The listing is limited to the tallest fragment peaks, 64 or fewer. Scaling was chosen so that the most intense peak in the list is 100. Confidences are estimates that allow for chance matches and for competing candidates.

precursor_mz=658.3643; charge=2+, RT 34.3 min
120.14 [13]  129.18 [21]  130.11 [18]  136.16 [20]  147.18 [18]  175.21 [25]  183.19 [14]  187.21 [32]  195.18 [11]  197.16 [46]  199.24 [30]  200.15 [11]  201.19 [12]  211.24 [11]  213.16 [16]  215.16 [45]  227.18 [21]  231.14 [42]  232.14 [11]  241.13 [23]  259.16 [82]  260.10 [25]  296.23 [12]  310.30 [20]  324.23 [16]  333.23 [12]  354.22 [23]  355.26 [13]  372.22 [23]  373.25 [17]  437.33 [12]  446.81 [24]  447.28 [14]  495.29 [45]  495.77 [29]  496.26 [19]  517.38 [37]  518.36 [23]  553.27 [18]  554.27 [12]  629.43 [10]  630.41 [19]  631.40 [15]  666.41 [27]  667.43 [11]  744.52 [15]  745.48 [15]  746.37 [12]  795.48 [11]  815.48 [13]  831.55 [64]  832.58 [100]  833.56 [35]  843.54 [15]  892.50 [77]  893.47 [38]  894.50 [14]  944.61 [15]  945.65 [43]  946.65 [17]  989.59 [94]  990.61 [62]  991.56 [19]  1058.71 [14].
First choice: EELISNLGTIAR [confident, 99%]
Precursor mass error: -0.2 ppm | Explained intensity: 22% | Protein: Heat shock protein 75 kDa, mitochondrial (LOC550968, A0A7M7RA97) | Species: Apis mellifera | Measured neutral mass: 1314.714 Da | Order taken from the database: G8-A11
Assigned peaks:
120.14 [13](unknown)  129.18 [21](unknown)  130.11 [18](unknown)  136.16 [20](unknown)  147.18 [18](unknown)  175.21 [25](y1+)  183.19 [14](unknown)  187.21 [32](unknown)  195.18 [11](unknown)  197.16 [46](unknown)  199.24 [30](unknown)  200.15 [11](unknown)  201.19 [12](unknown)  211.24 [11](unknown)  213.16 [16](unknown)  215.16 [45](unknown)  227.18 [21](unknown)  231.14 [42](a2+)  232.14 [11](unknown)  241.13 [23](b2-H2O+)  259.16 [82](b2+)  260.10 [25](unknown)  296.23 [12](unknown)  310.30 [20](unknown)  324.23 [16](unknown)  333.23 [12](unknown)  354.22 [23](b3-H2O+)  355.26 [13](unknown)  372.22 [23](b3+)  373.25 [17](unknown)  437.33 [12](unknown)  446.81 [24](unknown)  447.28 [14](unknown)  495.29 [45](unknown)  495.77 [29](unknown)  496.26 [19](unknown)  517.38 [37](y5+)  518.36 [23](unknown)  553.27 [18](unknown)  554.27 [12](unknown)  629.43 [10](unknown)  630.41 [19](y6+)  631.40 [15](unknown)  666.41 [27](unknown)  667.43 [11](unknown)  744.52 [15](y7+)  745.48 [15](unknown)  746.37 [12](unknown)  795.48 [11](unknown)  815.48 [13](unknown)  831.55 [64](y8+)  832.58 [100](unknown)  833.56 [35](unknown)  843.54 [15](unknown)  892.50 [77](unknown)  893.47 [38](unknown)  894.50 [14](unknown)  944.61 [15](y9+)  945.65 [43](unknown)  946.65 [17](unknown)  989.59 [94](unknown)  990.61 [62](unknown)  991.56 [19](unknown)  1058.71 [14](unknown).

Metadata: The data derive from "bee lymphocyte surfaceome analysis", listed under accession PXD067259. The material is from Apis mellifera. Sample details: material: hemocytes; extract: cell-surface tryptic shaving peptides. enzyme=trypsin. Fragmentation: HCD; instrument: Orbitrap Exploris 240. Fragments were measured at unit resolution, so match them within 0.5 m/z.